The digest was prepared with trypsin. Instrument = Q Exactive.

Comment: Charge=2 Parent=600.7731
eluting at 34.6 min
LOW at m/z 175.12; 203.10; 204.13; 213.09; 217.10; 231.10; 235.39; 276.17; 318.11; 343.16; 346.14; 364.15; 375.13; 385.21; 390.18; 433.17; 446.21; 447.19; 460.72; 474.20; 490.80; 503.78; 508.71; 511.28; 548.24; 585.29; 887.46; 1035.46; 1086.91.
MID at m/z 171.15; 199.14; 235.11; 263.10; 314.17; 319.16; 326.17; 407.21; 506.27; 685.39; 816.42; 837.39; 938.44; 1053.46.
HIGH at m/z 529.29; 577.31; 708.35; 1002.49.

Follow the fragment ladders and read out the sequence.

Precursor: m/z 600.7731; charge: 2+; neutral mass: 1199.532 Da.

From a start of water plus a proton (19.018), the y ions read from the C-terminal end:
y1 175.12: +156.10 = R
y2 276.17: +101.05 = T
y3 407.21: +131.04 = M
y4 506.27: +99.06 = V
y5 577.31: +71.04 = A
y6 708.35: +131.04 = M
y7 837.39: +129.04 = E
y8 938.44: +101.05 = T
y9 1053.46: +115.02 = D
Subtract the last y ion from the whole peptide (MH+): 147.08 = F

Here is the b series, read from the N-terminus and starting from a proton (1.007):
b2 263.10: +262.09 = possibly D + F, or M + M (order not shown)
b3 364.15: +101.05 = T

Result: FDTEMAVMTR, 1199.531 Da (calculated).

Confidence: 99%
Peaks accounted for:
* 175.12 = y_1
* 203.10 = TE-CO internal
* 213.09 = TE-H2O internal
* 231.10 = TE internal
* 235.11 = a_2
* 263.10 = b_2
* 276.17 = y_2
* 346.14 = b_3-H2O
* 364.15 = b_3
* 390.18 = y_3-NH3
* 407.21 = y_3
* 433.17 = TEMA internal
* 460.72 = y_8-H2O(2+)
* 506.27 = y_4
* 577.31 = y_5
* 708.35 = y_6
* 837.39 = y_7
* 938.44 = y_8
* 1035.46 = y_9-H2O
* 1053.46 = y_9
Probable co-eluting peptide: VVDAMGVPIDGK/2 at m/z 600.82, with b_2 199.14, y_2 204.13, b_3 314.17, y_3 319.16, b_4 385.21, y_5 529.29, y_7 685.39, y_8 816.42, y_9 887.46, y_10 1002.49